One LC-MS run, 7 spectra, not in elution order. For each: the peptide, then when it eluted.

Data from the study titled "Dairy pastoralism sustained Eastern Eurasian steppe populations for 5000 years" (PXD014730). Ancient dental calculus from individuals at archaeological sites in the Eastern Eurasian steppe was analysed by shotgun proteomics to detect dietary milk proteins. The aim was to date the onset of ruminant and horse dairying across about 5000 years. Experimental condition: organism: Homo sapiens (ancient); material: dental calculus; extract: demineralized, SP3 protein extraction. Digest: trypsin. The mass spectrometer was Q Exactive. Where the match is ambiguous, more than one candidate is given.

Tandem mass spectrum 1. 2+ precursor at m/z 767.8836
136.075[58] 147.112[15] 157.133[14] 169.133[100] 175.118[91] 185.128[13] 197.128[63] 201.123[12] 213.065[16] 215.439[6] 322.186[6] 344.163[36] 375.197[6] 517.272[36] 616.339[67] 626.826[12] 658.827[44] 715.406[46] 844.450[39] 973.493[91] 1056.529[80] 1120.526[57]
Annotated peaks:
* 169.133 = int PV-CO
* 175.118 = y1
* 197.128 = int PV
* 344.163 = int PVM(ox)
* 375.197 = y3
* 517.272 = y5
* 616.339 = y6
* 626.826 = y12-CH4SO^2
* 658.827 = y12^2
* 715.406 = y7
* 844.450 = y8
* 973.493 = y9
* 1056.529 = y10-CH4SO
* 1120.526 = y10
Best candidate: FAPVM(ox)EEVVAAAER (prob. 0.99)
Retention time: 58.8 min

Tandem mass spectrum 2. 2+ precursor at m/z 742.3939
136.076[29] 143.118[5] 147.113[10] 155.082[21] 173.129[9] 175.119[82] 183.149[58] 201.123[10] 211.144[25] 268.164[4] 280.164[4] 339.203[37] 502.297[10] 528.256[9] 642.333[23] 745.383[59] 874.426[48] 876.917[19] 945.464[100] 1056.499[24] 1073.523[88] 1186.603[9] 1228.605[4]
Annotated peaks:
* 173.129 = a2
* 175.119 = y1
* 183.149 = int PI-CO
* 201.123 = b2
* 211.144 = int PI
* 280.164 = b3-H2O
* 339.203 = int PIQ
* 502.297 = y4
* 528.256 = y10-H2O^2
* 642.333 = y12^2
* 745.383 = y7
* 874.426 = y8
* 945.464 = y9
* 1056.499 = y10-NH3
* 1073.523 = y10
* 1186.603 = y11
Best candidate: LSPIQAEGADEVVR (prob. 0.99)
Retention time: 50.3 min

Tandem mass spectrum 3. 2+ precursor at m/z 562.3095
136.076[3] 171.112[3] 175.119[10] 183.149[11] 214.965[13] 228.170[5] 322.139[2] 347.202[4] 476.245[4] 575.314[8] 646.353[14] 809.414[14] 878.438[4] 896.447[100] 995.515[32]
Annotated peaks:
* 136.076 = Y immonium
* 171.112 = int AV
* 175.119 = y1
* 228.170 = b2
* 322.139 = int SYA
* 347.202 = y3
* 476.245 = y4
* 575.314 = y5
* 646.353 = y6
* 809.414 = y7
* 878.438 = y8-H2O
* 896.447 = y8
* 995.515 = y9
Best candidate: KVSYAVEATR (prob. 0.99)
Retention time: 27.1 min

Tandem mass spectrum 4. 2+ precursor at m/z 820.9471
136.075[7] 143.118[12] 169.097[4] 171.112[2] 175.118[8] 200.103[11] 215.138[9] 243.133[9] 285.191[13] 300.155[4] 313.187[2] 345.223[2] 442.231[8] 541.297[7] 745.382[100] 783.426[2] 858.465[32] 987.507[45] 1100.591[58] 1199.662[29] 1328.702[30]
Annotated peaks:
* 143.118 = int GI-CO
* 171.112 = int GI
* 175.118 = y1
* 200.103 = b3
* 215.138 = int IE-CO
* 243.133 = int IE
* 285.191 = a4
* 300.155 = int GIE
* 313.187 = b4
* 345.223 = y3
* 442.231 = b5
* 541.297 = b6
* 745.382 = y7
* 783.426 = b8
* 858.465 = y8
* 987.507 = y9
* 1100.591 = y10
* 1199.662 = y11
* 1328.702 = y12
Best candidate: AAGIEVLEIPSSELGR (prob. 0.99)
Retention time: 77.2 min

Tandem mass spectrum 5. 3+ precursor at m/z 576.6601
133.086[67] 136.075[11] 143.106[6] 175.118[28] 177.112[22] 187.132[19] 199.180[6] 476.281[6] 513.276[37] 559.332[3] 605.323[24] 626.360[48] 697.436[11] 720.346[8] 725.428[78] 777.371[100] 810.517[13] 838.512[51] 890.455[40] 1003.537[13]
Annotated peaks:
* 175.118 = y1
* 476.281 = y4
* 513.276 = b5
* 605.323 = y5
* 626.360 = b6
* 697.436 = a7
* 720.346 = y6
* 725.428 = b7
* 777.371 = y7
* 810.517 = a8
* 838.512 = b8
* 890.455 = y8
* 1003.537 = y9
Best candidate: RGIADLVLLGDETTVR (prob. 0.99)
Retention time: 74.2 min

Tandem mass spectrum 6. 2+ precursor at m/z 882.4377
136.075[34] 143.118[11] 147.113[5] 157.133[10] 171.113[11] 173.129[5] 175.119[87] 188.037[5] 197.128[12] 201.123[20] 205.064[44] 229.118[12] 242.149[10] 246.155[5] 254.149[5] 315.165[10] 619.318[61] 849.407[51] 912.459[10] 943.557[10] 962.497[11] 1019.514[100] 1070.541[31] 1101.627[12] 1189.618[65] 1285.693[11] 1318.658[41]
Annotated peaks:
* 143.118 = int GL-CO
* 171.113 = int GL
* 175.119 = y1
* 205.064 = b2
* 242.149 = int LQ
* 254.149 = b3-CH4SO
* 619.318 = y5
* 849.407 = y7
* 962.497 = y8
* 1019.514 = y9
* 1189.618 = y11
* 1318.658 = y12
Best candidate: GM(ox)LQEGLGLTEPEAFR (prob. 0.99)
Retention time: 66.7 min

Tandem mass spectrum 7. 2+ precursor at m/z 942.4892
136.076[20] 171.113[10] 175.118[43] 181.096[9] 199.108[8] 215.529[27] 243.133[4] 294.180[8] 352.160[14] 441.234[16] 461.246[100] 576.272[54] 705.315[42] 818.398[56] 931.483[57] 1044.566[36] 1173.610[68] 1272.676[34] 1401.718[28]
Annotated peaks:
* 171.113 = int PT-CO
* 175.118 = y1
* 181.096 = int PT-H2O
* 199.108 = int PT
* 243.133 = int LE
* 352.160 = b4-H2O
* 441.234 = int PTLE
* 461.246 = y5
* 576.272 = y6
* 705.315 = y7
* 818.398 = y8
* 931.483 = y9
* 1044.566 = y10
* 1173.610 = y11
* 1272.676 = y12
* 1401.718 = y13
Best candidate: GNPTLEVEILLEDGASAR (prob. 0.99)
Retention time: 82.1 min